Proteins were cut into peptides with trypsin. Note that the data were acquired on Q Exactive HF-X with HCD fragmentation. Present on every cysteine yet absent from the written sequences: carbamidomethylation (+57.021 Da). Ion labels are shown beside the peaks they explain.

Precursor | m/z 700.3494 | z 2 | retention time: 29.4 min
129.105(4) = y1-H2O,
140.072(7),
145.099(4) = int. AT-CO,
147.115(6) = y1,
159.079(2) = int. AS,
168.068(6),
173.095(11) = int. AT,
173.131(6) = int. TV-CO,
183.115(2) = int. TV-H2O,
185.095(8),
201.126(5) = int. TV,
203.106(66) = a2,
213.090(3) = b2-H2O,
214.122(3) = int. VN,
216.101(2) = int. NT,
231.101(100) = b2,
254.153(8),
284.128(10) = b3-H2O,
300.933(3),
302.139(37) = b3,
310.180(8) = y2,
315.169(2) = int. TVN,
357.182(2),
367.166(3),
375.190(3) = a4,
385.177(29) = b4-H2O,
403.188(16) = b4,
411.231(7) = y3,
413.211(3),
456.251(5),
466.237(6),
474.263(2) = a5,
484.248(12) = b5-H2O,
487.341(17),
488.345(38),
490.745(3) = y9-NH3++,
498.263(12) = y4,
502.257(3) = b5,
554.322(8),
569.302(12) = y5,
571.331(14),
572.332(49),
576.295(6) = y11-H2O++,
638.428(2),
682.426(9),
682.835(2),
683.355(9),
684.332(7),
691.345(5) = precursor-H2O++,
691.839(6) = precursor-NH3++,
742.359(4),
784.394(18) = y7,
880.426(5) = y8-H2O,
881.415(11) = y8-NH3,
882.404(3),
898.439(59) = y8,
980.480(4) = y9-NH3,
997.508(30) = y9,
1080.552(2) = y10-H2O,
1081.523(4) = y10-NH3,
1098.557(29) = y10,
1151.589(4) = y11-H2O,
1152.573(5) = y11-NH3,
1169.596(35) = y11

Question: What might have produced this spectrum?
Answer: {"TEATVNTNASTYK": "high"}

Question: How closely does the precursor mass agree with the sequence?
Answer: The expected m/z is 700.3386, making the error +15.4 ppm.

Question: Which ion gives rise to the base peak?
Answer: m/z 231.101 is assigned as b2, that is, the first 2 residues (TE), charge 1+.

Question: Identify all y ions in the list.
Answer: y1, y2, y3, y4, y5, y7, y8, y9, y10 and y11.

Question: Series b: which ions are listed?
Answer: b2, b3, b4 and b5.